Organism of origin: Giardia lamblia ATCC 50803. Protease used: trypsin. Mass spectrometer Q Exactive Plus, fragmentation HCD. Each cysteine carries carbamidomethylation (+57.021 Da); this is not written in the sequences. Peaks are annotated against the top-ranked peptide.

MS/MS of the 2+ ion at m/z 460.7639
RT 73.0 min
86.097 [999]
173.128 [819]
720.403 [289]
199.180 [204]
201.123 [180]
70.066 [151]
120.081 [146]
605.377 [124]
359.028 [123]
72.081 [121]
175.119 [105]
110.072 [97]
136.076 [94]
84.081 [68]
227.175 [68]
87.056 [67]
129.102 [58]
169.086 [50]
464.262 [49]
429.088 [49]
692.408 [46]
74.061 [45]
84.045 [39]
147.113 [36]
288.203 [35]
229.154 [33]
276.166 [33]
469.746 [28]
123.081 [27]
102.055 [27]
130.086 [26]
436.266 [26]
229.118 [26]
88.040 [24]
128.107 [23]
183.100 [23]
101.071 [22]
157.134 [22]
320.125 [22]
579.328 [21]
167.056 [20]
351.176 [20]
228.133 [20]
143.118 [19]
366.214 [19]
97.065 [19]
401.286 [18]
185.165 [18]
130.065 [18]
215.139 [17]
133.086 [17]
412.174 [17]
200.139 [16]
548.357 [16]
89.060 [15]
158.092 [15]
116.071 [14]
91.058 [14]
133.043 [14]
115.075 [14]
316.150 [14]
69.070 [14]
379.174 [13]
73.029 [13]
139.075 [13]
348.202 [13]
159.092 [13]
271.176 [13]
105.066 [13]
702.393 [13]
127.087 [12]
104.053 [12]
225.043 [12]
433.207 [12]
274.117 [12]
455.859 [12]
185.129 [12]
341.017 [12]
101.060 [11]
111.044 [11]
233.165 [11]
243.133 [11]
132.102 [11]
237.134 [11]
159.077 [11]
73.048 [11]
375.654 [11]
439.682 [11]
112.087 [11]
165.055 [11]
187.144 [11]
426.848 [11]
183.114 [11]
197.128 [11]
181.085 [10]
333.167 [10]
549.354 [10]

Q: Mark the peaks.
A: 175.12 [y1]; 288.20 [y2]; 401.29 [y3]; 548.36 [y4]; 605.38 [y5]; 720.40 [y6]; 201.12 [b2]; 316.15 [b3]; 158.09 [y1-NH3]; 271.18 [y2-NH3]; 702.39 [y6-H2O]; 183.11 [b2-H2O]; 173.13 [a2]; 199.18 [int LL-CO]; 227.18 [int LL]; 229.12 [int ID]; 320.13 [int DGF]; 433.21 [int IDGF]; 86.10 [imm L/I]; 88.04 [imm D]; 112.09 [imm R-NH3]; 120.08 [imm F]

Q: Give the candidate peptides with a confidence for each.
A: SIDGFLLR
Posterior probability: 0.99
Close rivals: nothing close

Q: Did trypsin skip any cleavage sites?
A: Count: 0.

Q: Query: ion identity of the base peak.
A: The peak at m/z 86.097 comes from imm L/I, that is, the immonium ion of leucine or isoleucine.